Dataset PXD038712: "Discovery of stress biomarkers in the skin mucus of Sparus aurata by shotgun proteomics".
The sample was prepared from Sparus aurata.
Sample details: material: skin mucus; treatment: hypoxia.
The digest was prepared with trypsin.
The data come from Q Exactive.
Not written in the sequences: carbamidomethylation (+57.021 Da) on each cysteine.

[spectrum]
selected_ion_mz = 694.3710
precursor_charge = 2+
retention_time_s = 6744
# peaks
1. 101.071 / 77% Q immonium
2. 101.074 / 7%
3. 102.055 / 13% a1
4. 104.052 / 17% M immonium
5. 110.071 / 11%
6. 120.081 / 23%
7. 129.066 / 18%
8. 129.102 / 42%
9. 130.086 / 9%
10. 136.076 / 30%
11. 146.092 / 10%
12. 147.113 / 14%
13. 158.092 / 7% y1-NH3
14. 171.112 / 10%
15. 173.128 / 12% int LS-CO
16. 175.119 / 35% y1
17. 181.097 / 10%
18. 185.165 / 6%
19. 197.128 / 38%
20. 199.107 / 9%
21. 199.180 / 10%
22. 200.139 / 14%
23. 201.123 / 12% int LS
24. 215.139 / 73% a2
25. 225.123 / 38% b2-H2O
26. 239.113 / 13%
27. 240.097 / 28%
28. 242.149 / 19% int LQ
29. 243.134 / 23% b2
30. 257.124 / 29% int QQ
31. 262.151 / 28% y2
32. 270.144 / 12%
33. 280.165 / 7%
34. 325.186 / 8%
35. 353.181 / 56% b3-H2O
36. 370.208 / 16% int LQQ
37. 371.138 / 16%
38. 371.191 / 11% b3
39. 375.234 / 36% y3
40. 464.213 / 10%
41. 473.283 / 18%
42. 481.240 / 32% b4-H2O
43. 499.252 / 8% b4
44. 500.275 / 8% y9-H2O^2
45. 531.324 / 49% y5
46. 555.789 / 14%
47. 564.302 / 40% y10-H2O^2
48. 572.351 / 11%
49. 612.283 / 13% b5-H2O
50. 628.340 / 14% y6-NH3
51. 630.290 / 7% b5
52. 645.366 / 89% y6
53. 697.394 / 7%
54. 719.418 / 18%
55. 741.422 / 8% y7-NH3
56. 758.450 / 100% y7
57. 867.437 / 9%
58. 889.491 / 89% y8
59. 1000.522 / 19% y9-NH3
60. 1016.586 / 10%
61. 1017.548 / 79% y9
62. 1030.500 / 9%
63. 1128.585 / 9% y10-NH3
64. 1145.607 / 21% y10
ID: ELQQMLNGVLSR (prob. 99%)
Chemical formula: C58H102N18O19S
Theoretical neutral mass: 1386.7289 Da
Intensity explained: 71%
Backbone bonds with an ion: 9 of 11
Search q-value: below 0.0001
Species: Sparus aurata
Residues whose order the peaks leave open: E1-L2, G8-V9